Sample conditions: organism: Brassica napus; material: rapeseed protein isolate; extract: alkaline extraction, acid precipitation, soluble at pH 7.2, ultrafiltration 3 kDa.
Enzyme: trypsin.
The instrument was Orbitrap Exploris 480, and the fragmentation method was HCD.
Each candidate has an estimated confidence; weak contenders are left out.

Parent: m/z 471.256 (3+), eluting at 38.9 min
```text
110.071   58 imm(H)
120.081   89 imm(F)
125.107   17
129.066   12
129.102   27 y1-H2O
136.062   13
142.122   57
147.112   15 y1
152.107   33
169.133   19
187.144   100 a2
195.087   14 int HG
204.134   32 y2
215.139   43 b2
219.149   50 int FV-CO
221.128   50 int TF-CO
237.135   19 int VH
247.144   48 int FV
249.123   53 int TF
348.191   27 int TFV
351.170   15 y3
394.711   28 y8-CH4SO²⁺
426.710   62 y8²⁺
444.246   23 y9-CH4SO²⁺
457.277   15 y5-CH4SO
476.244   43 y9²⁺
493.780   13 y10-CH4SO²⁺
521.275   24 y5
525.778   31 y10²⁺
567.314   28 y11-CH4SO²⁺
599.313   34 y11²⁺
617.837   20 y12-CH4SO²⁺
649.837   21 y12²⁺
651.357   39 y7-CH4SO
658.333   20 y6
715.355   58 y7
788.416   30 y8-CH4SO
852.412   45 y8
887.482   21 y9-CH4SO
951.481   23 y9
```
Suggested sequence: LTFVVHGHGLM(ox)GK, 0.99
Modifications: oxidation on M11; Elemental formula: C64H102N18O16S; Matched intensity: 89%; Measured neutral mass: 1410.746 Da